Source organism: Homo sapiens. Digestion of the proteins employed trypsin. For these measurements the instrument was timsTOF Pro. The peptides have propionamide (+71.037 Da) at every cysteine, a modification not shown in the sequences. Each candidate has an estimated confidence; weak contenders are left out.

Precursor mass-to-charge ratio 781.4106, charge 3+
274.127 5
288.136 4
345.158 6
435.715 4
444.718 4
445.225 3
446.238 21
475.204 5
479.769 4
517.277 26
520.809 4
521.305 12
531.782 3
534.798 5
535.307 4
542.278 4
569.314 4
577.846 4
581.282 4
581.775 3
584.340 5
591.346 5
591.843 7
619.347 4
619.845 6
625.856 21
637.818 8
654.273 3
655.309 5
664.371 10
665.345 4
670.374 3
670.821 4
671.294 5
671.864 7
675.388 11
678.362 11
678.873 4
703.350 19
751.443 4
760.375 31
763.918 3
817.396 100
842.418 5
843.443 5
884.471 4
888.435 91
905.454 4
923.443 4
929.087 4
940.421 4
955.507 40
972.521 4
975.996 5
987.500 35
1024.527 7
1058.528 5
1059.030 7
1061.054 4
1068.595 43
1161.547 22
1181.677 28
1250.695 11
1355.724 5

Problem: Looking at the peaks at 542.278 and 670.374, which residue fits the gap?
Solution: The spacing of 128.096 matches lysine (K), whose residue mass is 128.095.

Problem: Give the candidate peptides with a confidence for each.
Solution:
* LLGEEKVDAILCVAGGWAGGNAK (near certain, 99%)

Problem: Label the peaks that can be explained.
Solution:
- 446.238: y5
- 517.277: y6 +A
- 703.350: y7 +W
- 760.375: y8 +G
- 817.396: y9 +G
- 888.435: y10 +A
- 444.718: y10^2+
- 987.500: y11 +V
- 1161.547: y12 +C
- 581.282: y12^2+
- 637.818: y13^2+ +L
- 1058.528: y21^2+
- 542.278: b5
- 670.374: b6 +K
- 884.471: b8 +VD
- 955.507: b9 +A
- 1068.595: b10 +I
- 534.798: b10^2+
- 1181.677: b11 +L
- 591.346: b11^2+
- 1355.724: b12 +C
- 678.362: b12^2+
- 751.443: b7-H2O
- 288.136: int(LC)
- 345.158: int(CVA)
- 591.843: b11^2+ iso1
- 1059.030: y21^2+ iso1